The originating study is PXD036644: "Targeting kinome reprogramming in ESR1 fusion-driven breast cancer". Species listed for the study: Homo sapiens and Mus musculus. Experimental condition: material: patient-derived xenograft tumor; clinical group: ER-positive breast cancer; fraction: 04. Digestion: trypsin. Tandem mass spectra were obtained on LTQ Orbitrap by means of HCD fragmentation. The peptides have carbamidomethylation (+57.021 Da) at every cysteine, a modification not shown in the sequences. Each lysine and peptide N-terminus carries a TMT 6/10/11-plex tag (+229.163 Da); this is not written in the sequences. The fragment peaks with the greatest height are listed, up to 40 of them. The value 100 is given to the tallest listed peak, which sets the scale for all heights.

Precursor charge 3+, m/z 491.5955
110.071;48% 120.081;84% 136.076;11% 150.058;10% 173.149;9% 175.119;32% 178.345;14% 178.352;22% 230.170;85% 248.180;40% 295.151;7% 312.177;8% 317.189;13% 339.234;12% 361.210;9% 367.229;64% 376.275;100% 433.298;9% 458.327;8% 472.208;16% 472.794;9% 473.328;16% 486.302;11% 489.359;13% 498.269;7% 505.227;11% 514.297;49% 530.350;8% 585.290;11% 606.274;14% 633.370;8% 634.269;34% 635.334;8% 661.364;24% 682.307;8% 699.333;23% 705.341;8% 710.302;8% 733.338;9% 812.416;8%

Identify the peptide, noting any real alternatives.
HFFINICHR [0.99]

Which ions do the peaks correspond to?
110.07 [imm. H], 120.08 [imm. F], 175.12 [y1], 230.17 [cleaved tag], 295.15 [y2-NH3], 312.18 [y2], 339.23 [a1], 367.23 [b1], 472.21 [y3], 486.30 [a2], 514.30 [b2], 585.29 [y4], 633.37 [a3], 661.36 [b3], 682.31 [y5-NH3], 699.33 [y5], 812.42 [y6]

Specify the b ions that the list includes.
b1, b2 and b3.